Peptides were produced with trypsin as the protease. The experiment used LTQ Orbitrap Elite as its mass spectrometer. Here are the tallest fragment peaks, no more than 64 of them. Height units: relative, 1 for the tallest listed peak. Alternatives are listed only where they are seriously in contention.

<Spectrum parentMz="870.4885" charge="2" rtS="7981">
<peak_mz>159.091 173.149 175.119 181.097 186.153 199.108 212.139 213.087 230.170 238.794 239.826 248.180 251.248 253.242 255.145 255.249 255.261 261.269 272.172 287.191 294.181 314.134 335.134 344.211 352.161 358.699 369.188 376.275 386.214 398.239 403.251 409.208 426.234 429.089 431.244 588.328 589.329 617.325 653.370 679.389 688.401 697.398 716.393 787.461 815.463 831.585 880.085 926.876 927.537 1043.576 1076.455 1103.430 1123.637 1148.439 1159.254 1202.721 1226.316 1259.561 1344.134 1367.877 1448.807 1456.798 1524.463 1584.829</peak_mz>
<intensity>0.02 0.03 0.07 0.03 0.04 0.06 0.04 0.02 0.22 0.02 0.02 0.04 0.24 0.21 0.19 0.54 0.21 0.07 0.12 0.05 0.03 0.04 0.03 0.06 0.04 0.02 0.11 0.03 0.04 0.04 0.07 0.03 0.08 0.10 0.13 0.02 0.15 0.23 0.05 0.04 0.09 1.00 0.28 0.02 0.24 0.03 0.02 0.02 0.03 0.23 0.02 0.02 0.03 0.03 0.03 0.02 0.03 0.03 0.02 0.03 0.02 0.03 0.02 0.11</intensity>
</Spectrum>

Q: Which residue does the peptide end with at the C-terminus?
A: Arginine (R).

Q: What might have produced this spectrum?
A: (tmt)-GGSWVVIDPTINPR (confident)

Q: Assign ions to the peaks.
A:
175.119  y1
272.172  y2
386.214  y3
697.398  y6
1123.637  y10
287.191  b1
344.211  b2
431.244  b3
617.325  b4
716.393  b5
815.463  b6
1043.576  b8
255.145  y2-NH3
369.188  y3-NH3
679.389  y6-H2O
403.251  a3
589.329  a4
688.401  a5
787.461  a6
181.097  internal PT-H2O
199.108  internal PT
213.087  internal DP
314.134  internal DPT
426.234  internal PTIN
159.091  immonium W
230.170  intact tag

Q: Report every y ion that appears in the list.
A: y1, y2, y3, y6 and y10.